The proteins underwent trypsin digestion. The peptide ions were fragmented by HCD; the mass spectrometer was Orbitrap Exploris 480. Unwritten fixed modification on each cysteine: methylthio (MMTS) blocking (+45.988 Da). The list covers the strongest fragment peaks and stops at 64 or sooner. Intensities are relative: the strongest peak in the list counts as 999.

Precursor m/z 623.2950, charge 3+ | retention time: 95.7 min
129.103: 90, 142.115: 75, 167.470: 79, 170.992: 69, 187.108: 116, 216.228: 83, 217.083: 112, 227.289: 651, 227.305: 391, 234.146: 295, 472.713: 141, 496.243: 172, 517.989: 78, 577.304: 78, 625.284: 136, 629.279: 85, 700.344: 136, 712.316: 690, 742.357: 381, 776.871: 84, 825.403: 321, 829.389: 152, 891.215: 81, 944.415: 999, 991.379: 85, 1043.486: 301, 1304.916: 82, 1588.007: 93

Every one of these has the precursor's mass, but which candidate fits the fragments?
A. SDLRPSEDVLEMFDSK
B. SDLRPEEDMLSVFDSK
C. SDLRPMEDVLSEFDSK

It is C, SDLRPMEDVLSEFDSK. How many b and y ions does each candidate match? 3 for A, 3 for B and 11 for C.

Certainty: 99%
Fragment assignments:
234.146: y2
496.243: y4
625.284: y5
712.316: y6
825.403: y7
776.871: y13++
700.344: b6
829.389: b7
944.415: b8
472.713: b8++
1043.486: b9
129.103: y1-H2O
217.083: SE internal